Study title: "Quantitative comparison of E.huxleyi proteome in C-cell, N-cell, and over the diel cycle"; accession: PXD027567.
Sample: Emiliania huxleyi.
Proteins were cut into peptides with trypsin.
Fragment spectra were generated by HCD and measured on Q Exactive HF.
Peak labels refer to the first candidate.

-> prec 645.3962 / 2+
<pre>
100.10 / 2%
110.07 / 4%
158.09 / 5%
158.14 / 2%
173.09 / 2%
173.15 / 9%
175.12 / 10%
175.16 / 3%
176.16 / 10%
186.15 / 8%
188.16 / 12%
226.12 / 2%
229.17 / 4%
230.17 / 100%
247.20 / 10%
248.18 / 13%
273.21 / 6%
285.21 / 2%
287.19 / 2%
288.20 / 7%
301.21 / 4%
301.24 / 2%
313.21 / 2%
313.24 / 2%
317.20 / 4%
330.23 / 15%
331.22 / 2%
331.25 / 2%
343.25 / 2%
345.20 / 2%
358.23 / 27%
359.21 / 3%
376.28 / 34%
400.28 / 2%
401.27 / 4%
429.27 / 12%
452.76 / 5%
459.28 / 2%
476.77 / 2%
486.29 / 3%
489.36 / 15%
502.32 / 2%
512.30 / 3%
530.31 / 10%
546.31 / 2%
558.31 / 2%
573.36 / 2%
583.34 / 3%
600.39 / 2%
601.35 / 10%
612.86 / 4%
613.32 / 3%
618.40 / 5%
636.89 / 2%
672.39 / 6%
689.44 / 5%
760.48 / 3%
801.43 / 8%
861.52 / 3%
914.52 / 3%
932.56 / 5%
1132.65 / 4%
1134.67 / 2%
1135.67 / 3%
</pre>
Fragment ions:
intact tag 230.17
y1 376.28
b1 358.23
y2 489.36
a1 330.23
b2 429.27
b3 530.31
b4 601.35
b6 801.43
b5 672.39
y4 689.44
y7 932.56
y3 618.40
a2 401.27
y6 861.52
y5 760.48
b4-H2O 583.34
b3-H2O 512.30
b7 914.52
a4 573.36
a3 502.32
y3-H2O 600.39
precursor-NH3++ 636.89
Putative IDs:
#1 (+229.16)-QATAAELK(+229.16) (99%)
Calculated monoisotopic mass: 1288.7756 Da | Error: +1.7 ppm | Share of listed intensity explained: 62% | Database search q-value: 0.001 | Observed mass: 1288.778 Da